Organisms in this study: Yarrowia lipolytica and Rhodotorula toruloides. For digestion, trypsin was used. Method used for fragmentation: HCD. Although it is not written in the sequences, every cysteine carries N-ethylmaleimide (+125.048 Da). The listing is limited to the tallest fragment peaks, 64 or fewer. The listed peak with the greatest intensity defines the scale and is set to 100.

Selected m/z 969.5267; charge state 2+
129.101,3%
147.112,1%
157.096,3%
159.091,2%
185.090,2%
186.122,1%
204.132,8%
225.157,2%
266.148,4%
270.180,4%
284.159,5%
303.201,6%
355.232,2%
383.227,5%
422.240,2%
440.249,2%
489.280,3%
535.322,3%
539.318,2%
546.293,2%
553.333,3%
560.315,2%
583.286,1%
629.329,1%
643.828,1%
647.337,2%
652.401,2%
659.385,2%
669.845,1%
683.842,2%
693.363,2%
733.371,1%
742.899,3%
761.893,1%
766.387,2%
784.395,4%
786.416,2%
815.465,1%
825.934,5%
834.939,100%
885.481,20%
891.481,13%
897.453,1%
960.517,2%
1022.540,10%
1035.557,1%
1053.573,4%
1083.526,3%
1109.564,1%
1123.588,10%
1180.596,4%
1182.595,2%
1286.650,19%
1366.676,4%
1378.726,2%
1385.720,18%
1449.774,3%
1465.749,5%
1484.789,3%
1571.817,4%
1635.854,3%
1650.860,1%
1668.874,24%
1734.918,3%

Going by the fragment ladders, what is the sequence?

For the precursor at m/z 969.5267 in charge state 2+, the neutral mass is 1937.039 Da.

y ladder, read from the C-terminal end, beginning with water plus a proton (19.018):
y1 147.112: +128.094 = K
y2 204.132: +57.020 = G
y3 303.201: +99.069 = V
y4 489.280: +186.079 = W
y5 560.315: +71.035 = A
y6 659.385: +99.070 = V
y8 885.481: +226.096 = maybe E + P; order not shown
y9 1022.540: +137.059 = H
y10 1123.588: +101.048 = T
y11 1286.650: +163.062 = Y
y12 1385.720: +99.070 = V
y13 1484.789: +99.069 = V
y14 1571.817: +87.028 = S
y15 1668.874: +97.057 = P
MH+ minus the last y ion: 269.17 = maybe L/I + R; order not shown

b series (read from the N-terminus; start 1.007, a proton):
b 157.096: +156.089 = maybe R, or G + V; order not shown
b 270.180: +113.084 = L/I
b 553.333: +283.153 = residues not identified by this step
b 652.401: +99.068 = V
b 815.465: +163.064 = Y
b 1053.573: +238.108 = maybe H + T; order not shown
b 1378.726: +325.153 = residues not identified by this step
b 1449.774: +71.048 = A
b 1635.854: +186.080 = W
b 1734.918: +99.064 = V
MH+ less water exceeds the last b ion by 185.12, corresponding to maybe G + K; order not shown

Combined: [156.089 Da]LPSVVYTH[226.096 Da]VAWVGK. These steps give only the mass of each gap. Read L as L or I.

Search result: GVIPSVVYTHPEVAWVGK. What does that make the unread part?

GV weighs 156.090, for the gap of 156.089.
PE weighs 226.095, for the gap of 226.096.
Whole peptide: calculated 1937.041 Da, measured 1937.039.

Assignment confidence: very strong, 99%
Peak labels:
ion	m/z
a2+	129.101
y1+	147.112
b2+	157.096
immonium W	159.091
int. PS	185.090
y2-H2O+	186.122
y2+	204.132
int. PSV-H2O	266.148
b3+	270.180
int. PSV	284.159
y3+	303.201
int. PSVV	383.227
y4+	489.280
b6-H2O+	535.322
int. PSVVY	546.293
b6+	553.333
y5+	560.315
int. PEVAW	583.286
y11++	643.828
int. PSVVYT	647.337
b7+	652.401
y6+	659.385
y12++	693.363
y13++	742.899
y14++	786.416
b8+	815.465
y15-H2O++	825.934
y15++	834.939
y8+	885.481
y16++	891.481
precursor-H2O++	960.517
y9+	1022.540
b10-H2O+	1035.557
b10+	1053.573
y10+	1123.588
y11+	1286.650
b13+	1378.726
y12+	1385.720
b14+	1449.774
y13+	1484.789
y14+	1571.817
b15+	1635.854
y15-H2O+	1650.860
y15+	1668.874
b16+	1734.918